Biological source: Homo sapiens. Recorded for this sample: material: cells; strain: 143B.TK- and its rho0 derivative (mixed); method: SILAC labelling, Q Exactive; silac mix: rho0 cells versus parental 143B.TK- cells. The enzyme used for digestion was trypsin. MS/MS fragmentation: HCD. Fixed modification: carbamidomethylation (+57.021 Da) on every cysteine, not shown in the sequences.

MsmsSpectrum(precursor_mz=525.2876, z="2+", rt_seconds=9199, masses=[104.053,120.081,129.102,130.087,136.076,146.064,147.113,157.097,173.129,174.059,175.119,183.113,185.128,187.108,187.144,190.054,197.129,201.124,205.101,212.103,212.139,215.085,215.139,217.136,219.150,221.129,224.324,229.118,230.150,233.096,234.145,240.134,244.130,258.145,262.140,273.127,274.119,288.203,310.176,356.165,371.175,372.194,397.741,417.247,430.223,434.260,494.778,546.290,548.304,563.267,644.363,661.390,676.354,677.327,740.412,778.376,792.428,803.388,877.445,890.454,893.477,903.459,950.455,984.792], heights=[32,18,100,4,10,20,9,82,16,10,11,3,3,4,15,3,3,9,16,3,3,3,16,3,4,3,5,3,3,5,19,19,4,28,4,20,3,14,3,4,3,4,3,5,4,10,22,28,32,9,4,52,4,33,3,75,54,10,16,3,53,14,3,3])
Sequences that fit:
* [Carbamyl]-LTMLNTVSK [0.99]
Molecular formula: C44H80N12O15S
Error: +1.9 ppm
Explained intensity: 58%
Backbone bonds with an ion: 7 of 8
Source protein: Endophilin-A2 (SH3GL1, Q99961)
Location: 68-76
Protein's organism: Homo sapiens
Order not shown by the fragments: T6-V7
Peak identities:
imm. M 104.053
a(1) 129.102
y(1)-NH3 130.087
y(1) 147.113
b(1) 157.097
int. TV-CO 173.129
int. TV-H2O 183.113
int. VS 187.108
int. TV 201.124
int. TM-CO 205.101
int. TM-H2O 215.085
a(2) 230.150
int. TM 233.096
y(2) 234.145
b(2)-H2O 240.134
b(2) 258.145
b(3)-H2O 371.175
y(4) 434.260
y(5) 548.304
y(6)-NH3 644.363
y(6) 661.390
y(7) 792.428
y(8) 893.477
b(8) 903.459